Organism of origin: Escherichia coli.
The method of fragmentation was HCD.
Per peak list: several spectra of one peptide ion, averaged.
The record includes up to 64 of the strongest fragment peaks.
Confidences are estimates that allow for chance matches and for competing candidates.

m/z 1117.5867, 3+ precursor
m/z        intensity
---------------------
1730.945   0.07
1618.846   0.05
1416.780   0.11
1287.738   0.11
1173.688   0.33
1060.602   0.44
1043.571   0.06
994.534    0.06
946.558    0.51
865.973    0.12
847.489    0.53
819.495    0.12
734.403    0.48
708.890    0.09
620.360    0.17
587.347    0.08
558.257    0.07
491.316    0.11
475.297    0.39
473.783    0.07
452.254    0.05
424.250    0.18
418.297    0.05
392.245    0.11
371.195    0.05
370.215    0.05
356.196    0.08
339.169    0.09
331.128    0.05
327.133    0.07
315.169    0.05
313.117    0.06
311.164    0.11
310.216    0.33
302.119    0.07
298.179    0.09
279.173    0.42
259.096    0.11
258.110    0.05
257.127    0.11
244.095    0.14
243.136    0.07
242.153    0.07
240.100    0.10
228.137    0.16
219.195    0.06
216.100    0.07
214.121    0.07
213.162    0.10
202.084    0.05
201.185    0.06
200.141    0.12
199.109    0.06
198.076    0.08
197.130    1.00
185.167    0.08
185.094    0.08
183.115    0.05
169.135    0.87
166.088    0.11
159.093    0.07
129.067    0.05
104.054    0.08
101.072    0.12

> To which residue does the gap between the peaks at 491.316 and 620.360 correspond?
The gap equals 129.044 and corresponds to glutamate (E), which has a residue mass of 129.043.

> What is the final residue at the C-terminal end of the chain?
F = phenylalanine.

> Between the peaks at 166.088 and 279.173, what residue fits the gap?
Spacing 113.085 -> leucine or isoleucine (L/I), residue mass 113.084.

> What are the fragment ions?
ion	m/z
y1 +F	166.088
y2 +L	279.173
y4 +PV	475.297
b1 +[iTRAQ8plex]-S	392.245
b2 +V	491.316
b3 +E	620.360
b4 +N	734.403
b5 +I	847.489
b6 +V	946.558
b7 +N	1060.602
b8 +I	1173.688
b9 +N	1287.738
b10 +E	1416.780
b13 +SNL	1730.945
b7-NH3	1043.571
a5	819.495
internal-PV-CO	169.135
internal-IV-CO	185.167
internal-PV	197.130
internal-TP	199.109
internal-NI-CO	200.141
internal-SN	202.084
internal-IV	213.162
internal-VN	214.121
internal-QS	216.100
internal-NI	228.137
internal-EQ-H2O	240.100
internal-LQ	242.153
internal-LE	243.136
internal-EN	244.095
internal-QQ	257.127
internal-EQ	258.110
internal-TPV	298.179
internal-PVL	310.216
internal-NES-H2O	313.117
internal-SNL	315.169
internal-NES	331.128
internal-NLQ	356.196
internal-LQQ	370.215
internal-LEQ	371.195
imm(Q)	101.072
imm(M)	104.054

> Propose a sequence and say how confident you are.
[iTRAQ8plex]-SVENIVNINESNLQQVLEQSMTTPVLF - near certain, 99%

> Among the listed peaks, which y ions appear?
y1, y2 and y4.

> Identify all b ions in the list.
b1, b2, b3, b4, b5, b6, b7, b8, b9, b10 and b13.

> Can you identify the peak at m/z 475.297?
The peak at m/z 475.297 is the ion y4, which here means the last 4 residues (PVLF), charge 1+.

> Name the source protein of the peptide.
Chaperedoxin (cnoX, P77395), residues 2 to 28.